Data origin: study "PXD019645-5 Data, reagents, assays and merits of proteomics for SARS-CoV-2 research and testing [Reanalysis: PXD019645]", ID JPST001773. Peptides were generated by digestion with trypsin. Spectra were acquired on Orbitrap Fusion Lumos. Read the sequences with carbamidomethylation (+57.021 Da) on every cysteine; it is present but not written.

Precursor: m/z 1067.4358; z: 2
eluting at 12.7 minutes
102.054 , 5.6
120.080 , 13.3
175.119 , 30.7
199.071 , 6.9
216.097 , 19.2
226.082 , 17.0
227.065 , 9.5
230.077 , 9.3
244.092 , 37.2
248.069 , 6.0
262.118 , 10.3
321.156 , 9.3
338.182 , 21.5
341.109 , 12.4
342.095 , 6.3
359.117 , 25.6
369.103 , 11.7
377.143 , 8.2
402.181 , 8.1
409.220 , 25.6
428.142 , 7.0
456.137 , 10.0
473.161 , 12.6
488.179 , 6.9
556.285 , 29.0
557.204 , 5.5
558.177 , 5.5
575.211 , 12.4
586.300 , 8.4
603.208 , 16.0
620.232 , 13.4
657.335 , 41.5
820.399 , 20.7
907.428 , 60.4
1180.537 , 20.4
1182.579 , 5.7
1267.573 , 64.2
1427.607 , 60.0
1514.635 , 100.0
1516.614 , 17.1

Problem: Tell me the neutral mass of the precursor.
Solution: 2132.857 Da. Working: subtract the proton mass 1.00728 from the m/z, then multiply by 2.

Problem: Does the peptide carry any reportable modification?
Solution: None to report.

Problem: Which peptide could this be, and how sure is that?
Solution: NEDNFSCSLCSYTFAYR (almost certain, 99%)

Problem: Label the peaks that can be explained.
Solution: immonium E (102.054), immonium F (120.080), y1 (175.119), a2 (216.097), b2-H2O (226.082), b2-NH3 (227.065), internal DN (230.077), b2 (244.092), internal SC (248.069), internal NF (262.118), y2-NH3 (321.156), y2 (338.182), b3-H2O (341.109), b3-NH3 (342.095), b3 (359.117), internal DNF (377.143), y3 (409.220), b4-NH3 (456.137), b4 (473.161), y4 (556.285), b5-NH3 (603.208), b5 (620.232), y5 (657.335), y6 (820.399), y7 (907.428), y9 (1180.537), y10 (1267.573), y11 (1427.607), y12 (1514.635)

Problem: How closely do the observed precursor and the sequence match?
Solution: Taking 1067.4357 as the calculated m/z, the error equals +0.1 ppm.

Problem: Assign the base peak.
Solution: What appears at m/z 1514.635 is y12, namely the last 12 residues (SCSLCSYTFAYR), charge 1+.

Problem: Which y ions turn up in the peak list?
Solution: y1, y2, y3, y4, y5, y6, y7, y9, y10, y11 and y12.

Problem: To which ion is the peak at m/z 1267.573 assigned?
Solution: m/z 1267.573 is due to y10, that is, the last 10 residues (SLCSYTFAYR), charge 1+.